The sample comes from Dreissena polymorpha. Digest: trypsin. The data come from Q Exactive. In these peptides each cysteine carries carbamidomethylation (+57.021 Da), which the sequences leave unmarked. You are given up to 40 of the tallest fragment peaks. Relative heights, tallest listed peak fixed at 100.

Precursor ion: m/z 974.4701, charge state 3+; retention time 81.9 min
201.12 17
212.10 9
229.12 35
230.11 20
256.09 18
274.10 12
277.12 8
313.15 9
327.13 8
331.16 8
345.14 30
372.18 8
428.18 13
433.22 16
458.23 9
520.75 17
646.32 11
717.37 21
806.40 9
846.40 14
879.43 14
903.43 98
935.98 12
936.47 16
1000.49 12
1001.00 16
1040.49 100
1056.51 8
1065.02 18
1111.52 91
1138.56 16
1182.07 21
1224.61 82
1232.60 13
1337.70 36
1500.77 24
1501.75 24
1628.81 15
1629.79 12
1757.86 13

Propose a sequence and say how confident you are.
1. IDTGATSFEELEQYILAHGEANVNSGR: secure, 99%

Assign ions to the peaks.
| m/z | ion |
|---|---|
| 433.22 | y4 |
| 717.37 | y7 |
| 846.40 | y8 |
| 903.43 | y9 |
| 1040.49 | y10 |
| 520.75 | y10++ |
| 1111.52 | y11 |
| 1224.61 | y12 |
| 1337.70 | y13 |
| 1500.77 | y14 |
| 1628.81 | y15 |
| 1757.86 | y16 |
| 879.43 | y16++ |
| 935.98 | y17++ |
| 1000.49 | y18++ |
| 1065.02 | y19++ |
| 1182.07 | y21++ |
| 1232.60 | y22++ |
| 229.12 | b2 |
| 458.23 | b5 |
| 806.40 | y15-NH3++ |
| 1056.51 | y19-NH3++ |
| 1001.00 | b18-H2O++ |
| 201.12 | a2 |
| 212.10 | internal TGA-H2O |
| 230.11 | internal TGA |
| 256.09 | internal DTG-H2O |
| 274.10 | internal DTG |
| 277.12 | internal FE |
| 331.16 | internal TGAT |
| 345.14 | internal DTGA |
| 372.18 | internal EEL |
| 936.47 | y17++ isotope |